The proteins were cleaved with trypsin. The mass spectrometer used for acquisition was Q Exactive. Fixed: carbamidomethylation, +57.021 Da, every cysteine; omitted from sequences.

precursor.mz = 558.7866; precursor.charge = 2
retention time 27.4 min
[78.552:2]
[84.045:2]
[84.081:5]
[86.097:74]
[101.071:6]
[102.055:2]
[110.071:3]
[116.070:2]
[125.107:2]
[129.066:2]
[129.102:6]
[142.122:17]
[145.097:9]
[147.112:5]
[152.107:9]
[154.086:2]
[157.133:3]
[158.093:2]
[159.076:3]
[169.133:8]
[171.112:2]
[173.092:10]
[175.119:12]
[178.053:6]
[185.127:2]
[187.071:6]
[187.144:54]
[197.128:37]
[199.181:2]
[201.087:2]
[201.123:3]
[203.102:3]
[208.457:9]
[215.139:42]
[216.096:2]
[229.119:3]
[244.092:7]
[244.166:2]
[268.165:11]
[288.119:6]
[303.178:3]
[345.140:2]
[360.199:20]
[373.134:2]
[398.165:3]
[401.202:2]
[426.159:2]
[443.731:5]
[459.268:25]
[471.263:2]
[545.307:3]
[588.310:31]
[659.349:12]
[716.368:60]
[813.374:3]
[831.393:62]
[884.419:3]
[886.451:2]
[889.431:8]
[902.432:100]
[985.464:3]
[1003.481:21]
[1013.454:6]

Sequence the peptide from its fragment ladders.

Precursor m/z 558.7866 at 2+ works out to 1115.559 Da neutral mass.

y series from the C-terminal end, starting value H2O + H+ (19.018):
y1 175.119: +156.101 = R
y(n) 303.178: +128.059 = tentatively Q, or A + G, order unknown
y(n) 360.199: +57.021 = G
y(n) 459.268: +99.069 = V
y(n) 588.310: +129.042 = E
y(n) 659.349: +71.039 = A
y(n) 716.368: +57.019 = G
y(n) 831.393: +115.025 = D
y(n) 902.432: +71.039 = A
y(n) 1003.481: +101.049 = T
Mass difference, last y ion to MH+: 113.08 = L/I

Series: b; read from: N-terminus; start: a proton (1.007):
b2 215.139: +214.132 = tentatively L/I + T, order unknown
b(n) 401.202: +186.063 = tentatively W, or A + D, or E + G, order unknown

These singly charged ions give only part of the sequence: LTADGAEVG[128.059 Da]R. L is written for L/I.

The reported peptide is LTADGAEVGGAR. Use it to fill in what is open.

GA accounts for the 128.059 gap (calc. 128.059).
Whole peptide: calculated 1115.557 Da, measured 1115.559.

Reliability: 99%
Ions assigned:
  84.045 imm E-H2O
  86.097 imm L/I
  101.071 internal GA-CO
  102.055 imm E
  129.066 internal GA
  145.097 internal TA-CO
  158.093 y1-NH3
  159.076 internal AD-CO
  173.092 internal TA
  175.119 y1
  187.071 internal AD
  187.144 a2
  197.128 b2-H2O
  201.087 internal AE
  201.123 internal EV-CO
  215.139 b2
  229.119 internal EV
  244.092 internal ADG
  268.165 b3-H2O
  288.119 internal TAD
  303.178 y3
  345.140 internal TADG
  360.199 y4
  373.134 internal DGAE
  401.202 b4
  459.268 y5
  588.310 y6
  659.349 y7
  716.368 y8
  831.393 y9
  884.419 y10-H2O
  902.432 y10
  985.464 y11-H2O
  1003.481 y11